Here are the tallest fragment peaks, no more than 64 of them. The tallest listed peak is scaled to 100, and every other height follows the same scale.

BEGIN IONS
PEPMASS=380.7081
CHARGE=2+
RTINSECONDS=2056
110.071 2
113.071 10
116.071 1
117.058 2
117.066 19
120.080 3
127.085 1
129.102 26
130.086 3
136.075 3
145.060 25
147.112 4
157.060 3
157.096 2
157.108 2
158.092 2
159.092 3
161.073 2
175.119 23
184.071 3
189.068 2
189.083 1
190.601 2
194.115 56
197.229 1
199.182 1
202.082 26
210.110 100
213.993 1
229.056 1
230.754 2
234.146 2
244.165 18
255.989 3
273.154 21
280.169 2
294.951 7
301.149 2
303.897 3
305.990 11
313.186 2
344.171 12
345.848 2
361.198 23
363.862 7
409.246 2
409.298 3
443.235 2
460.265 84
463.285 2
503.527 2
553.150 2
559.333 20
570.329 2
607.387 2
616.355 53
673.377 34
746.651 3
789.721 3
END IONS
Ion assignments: 175.119 -> y1; 361.198 -> y2; 460.265 -> y3; 559.333 -> y4; 280.169 -> y4++; 616.355 -> y5; 673.377 -> y6; 145.060 -> b2; 202.082 -> b3; 301.149 -> b4; 157.108 -> y1-H2O; 158.092 -> y1-NH3; 344.171 -> y2-NH3; 443.235 -> y3-NH3; 184.071 -> b3-H2O; 117.066 -> a2; 273.154 -> a4; 129.102 -> int(GV-CO); 157.096 -> int(GV); 313.186 -> int(GGVV); 159.092 -> Imm-W
Best candidate: SGGVVWR
Confidence: 99%
Calculated monoisotopic mass: 759.4028 Da | Explained intensity: 58% | Protein: F-box/WD repeat-containing protein 7 (FBXW7, Q969H0) | Position in protein: 668-674 | Taxon: Homo sapiens | Measured neutral mass: 759.402 Da | Residues whose order the peaks leave open: none

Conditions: organism=Homo sapiens. MS2 fragmentation method: HCD.